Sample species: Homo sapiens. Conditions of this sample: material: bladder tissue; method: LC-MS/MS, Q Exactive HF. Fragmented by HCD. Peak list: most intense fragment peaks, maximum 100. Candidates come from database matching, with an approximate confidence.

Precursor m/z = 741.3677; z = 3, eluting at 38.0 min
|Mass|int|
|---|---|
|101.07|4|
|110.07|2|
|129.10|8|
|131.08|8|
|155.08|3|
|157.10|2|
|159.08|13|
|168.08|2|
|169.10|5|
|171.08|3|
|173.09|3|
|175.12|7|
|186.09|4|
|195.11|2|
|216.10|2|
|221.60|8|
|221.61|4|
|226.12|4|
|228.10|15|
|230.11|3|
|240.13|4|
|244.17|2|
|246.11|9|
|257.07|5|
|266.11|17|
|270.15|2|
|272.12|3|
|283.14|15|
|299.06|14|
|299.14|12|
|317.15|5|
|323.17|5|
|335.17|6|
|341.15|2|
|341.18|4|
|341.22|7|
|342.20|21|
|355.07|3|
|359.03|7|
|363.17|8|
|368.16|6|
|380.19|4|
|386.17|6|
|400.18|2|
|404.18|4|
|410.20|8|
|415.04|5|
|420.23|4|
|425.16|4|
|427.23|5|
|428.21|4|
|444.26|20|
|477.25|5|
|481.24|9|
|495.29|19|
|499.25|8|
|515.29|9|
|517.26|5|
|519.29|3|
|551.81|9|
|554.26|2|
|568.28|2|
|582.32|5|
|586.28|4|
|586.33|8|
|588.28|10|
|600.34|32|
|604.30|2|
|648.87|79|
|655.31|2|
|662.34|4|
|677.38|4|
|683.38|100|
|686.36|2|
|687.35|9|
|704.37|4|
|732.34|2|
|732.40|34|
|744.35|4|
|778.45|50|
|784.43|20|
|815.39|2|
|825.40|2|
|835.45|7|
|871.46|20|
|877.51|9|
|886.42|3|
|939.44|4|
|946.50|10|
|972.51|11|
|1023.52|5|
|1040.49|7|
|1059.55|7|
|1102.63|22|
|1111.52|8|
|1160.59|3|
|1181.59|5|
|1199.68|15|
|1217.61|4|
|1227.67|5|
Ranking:
1. SASASLSSAAATGTSTSTPAAPTAR: 0.99
PTMs: none; Monoisotopic mass: 2221.0822 Da; Precursor mass error: -0.4 ppm; Source protein: Ribosomal L1 domain-containing protein 1 (RSL1D1, O76021); Organism: Homo sapiens
Peak identities:
175.12 y1
444.26 y4
515.29 y5
586.33 y6
683.38 y7
342.20 y7++
784.43 y8
871.46 y9
972.51 y10
1059.55 y11
1160.59 y12
1217.61 y13
159.08 b2
246.11 b3
317.15 b4
404.18 b5
517.26 b6
604.30 b7
427.23 y4-NH3
228.10 b3-H2O
299.14 b4-H2O
386.17 b5-H2O
499.25 b6-H2O
586.28 b7-H2O
744.35 b9-H2O
815.39 b10-H2O
886.42 b11-H2O
131.08 a2
230.11 internal-ASA
240.13 internal-PAA
270.15 internal-TPA
341.18 internal-TPAA
Probable co-eluting peptide: QGPPPQVPVSPGPPK, charge 2, m/z 741.41; its peaks: b2 186.09, y2 244.17, b3 283.14, y3 341.22, b4 380.19, b5 477.25, y5 495.29, y6 582.32, b7 704.37, y8 778.45, y9 877.51, y11 1102.63, y12 1199.68